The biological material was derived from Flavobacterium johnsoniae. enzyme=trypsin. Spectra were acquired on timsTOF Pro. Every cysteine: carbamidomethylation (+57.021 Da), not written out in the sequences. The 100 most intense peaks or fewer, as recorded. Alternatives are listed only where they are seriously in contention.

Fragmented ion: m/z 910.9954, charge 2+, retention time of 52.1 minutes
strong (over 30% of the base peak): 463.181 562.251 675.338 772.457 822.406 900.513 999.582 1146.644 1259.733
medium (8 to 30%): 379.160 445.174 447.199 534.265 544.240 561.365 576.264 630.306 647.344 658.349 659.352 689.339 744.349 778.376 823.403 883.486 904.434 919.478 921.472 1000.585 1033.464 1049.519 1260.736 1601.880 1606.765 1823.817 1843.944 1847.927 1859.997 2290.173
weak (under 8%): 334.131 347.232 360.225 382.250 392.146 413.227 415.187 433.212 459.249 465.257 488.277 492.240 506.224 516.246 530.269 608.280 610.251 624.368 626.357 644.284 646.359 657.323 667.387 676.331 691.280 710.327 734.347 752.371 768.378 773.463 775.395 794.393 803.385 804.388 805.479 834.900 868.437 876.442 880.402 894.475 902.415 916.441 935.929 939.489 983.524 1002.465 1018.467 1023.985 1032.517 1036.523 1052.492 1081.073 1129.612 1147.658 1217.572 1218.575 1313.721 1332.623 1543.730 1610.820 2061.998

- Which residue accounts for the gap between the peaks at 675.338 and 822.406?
  Gap of 147.068 observed, consistent with residue mass 147.068 for phenylalanine (F).

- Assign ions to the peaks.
  y_3 at 347.232, b_3 at 392.146, b_4-H2O at 445.174, b_4 at 463.181, b_5-H2O at 544.240, y_5 at 561.365, b_5 at 562.251, a_6 at 647.344, b_6-H2O at 657.323, b_6 at 675.338, y_7 at 772.457, y_7 isotope at 773.463, b_7 at 822.406, b_7 isotope at 823.403, y_8-NH3 at 883.486, y_8 at 900.513, b_8 at 921.472, y_9 at 999.582, y_9 isotope at 1000.585, b_9-NH3 at 1032.517, b_9 at 1049.519, y_10-NH3 at 1129.612, y_10 at 1146.644, y_11 at 1259.733, y_11 isotope at 1260.736

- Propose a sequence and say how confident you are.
  EFDAVLFVQPNTIISK (prob. 99%)

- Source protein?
  DUF4272 domain-containing protein (Fjoh_4073, A5FCI8), residues 130 to 145.

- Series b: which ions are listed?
  b3, b4, b5, b6, b7, b8 and b9.

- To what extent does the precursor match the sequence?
  +2.3 ppm, based on a calculated m/z of 910.9933.